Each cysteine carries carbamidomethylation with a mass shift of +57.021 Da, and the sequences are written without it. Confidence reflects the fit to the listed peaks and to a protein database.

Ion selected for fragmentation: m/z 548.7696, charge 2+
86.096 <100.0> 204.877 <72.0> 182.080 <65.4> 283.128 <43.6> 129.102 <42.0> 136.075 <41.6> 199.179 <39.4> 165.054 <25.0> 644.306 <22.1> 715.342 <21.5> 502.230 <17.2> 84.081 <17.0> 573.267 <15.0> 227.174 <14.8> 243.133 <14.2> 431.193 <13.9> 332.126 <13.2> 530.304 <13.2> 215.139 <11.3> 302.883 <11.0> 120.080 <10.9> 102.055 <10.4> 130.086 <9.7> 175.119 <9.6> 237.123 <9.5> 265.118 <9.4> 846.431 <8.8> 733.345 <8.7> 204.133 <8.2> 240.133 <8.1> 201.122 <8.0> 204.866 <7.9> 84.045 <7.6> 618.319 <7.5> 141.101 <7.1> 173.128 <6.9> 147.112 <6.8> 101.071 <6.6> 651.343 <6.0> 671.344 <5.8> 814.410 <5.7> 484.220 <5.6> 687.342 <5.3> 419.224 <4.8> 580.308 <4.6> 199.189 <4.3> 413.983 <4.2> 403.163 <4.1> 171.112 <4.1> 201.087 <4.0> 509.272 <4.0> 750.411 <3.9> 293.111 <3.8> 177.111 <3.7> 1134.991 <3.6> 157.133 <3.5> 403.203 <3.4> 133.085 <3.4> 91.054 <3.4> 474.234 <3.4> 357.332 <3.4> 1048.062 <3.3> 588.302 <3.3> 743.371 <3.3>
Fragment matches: y1 (182.08) | y2 (283.13) | b4 (403.16) | b5 (502.23) | b6 (573.27) | b7 (644.31) | b8 (715.34) | b9 (814.41) | y2-H2O (265.12) | b5-H2O (484.22) | b6-CH4SO (509.27) | b7-CH4SO (580.31) | b8-CH4SO (651.34) | b9-CH4SO (750.41) | a2 (141.10) | a5 (474.23) | a8 (687.34) | internal PSM[Oxidation] (332.13) | internal PSM[Oxidation]V (431.19) | immonium Y (136.08)
Assignment: APSM[Oxidation]VAAAVTY
How sure: very likely, 85%
Runners-up: AP[Oxidation]SMVAAAVTY - long shot, 15%
The doubt is over which residue is modified.
Theoretical neutral mass: 1095.5270 Da
Precursor mass error: -2.2 ppm
Explained intensity: 36%
Bonds covered: 7 of 10
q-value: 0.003
Organism: Mus musculus
Precursor neutral mass: 1095.525 Da

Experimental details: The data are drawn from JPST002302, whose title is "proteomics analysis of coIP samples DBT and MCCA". Source species: Mus musculus. Sample details: treatment: anti-DBT antibody pull-down. Protein digestion was performed with trypsin. Instrument: Q Exactive; fragmentation: HCD.